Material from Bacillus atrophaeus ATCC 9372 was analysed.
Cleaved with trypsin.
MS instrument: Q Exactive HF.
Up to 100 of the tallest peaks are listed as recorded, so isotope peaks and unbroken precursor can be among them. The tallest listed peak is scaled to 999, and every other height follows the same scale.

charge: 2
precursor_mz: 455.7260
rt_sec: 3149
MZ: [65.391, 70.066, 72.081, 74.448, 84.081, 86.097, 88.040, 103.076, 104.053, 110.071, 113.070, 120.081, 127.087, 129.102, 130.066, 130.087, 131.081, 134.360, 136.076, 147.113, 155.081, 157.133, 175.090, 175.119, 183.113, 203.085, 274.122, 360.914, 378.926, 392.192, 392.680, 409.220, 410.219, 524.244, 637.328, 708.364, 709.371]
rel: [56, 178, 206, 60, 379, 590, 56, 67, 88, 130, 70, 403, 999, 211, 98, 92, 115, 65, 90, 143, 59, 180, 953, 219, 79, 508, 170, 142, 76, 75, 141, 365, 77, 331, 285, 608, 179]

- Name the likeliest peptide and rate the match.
  AMAIDYAR, confident, 99%

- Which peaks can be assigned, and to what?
  86.097: Imm-L/I
88.040: Imm-D
104.053: Imm-M
136.076: Imm-Y
175.090: a2
175.119: y1
203.085: b2
274.122: b3
392.192: y3-NH3
409.220: y3
524.244: y4
637.328: y5
708.364: y6
709.371: y6 13C

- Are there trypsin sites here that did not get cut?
  Missed sites: 0.

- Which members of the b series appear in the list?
  b2 and b3.

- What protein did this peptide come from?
  Short chain dehydrogenase (BATR1942_17935, A0ABM5M2U9), residues 168 to 175.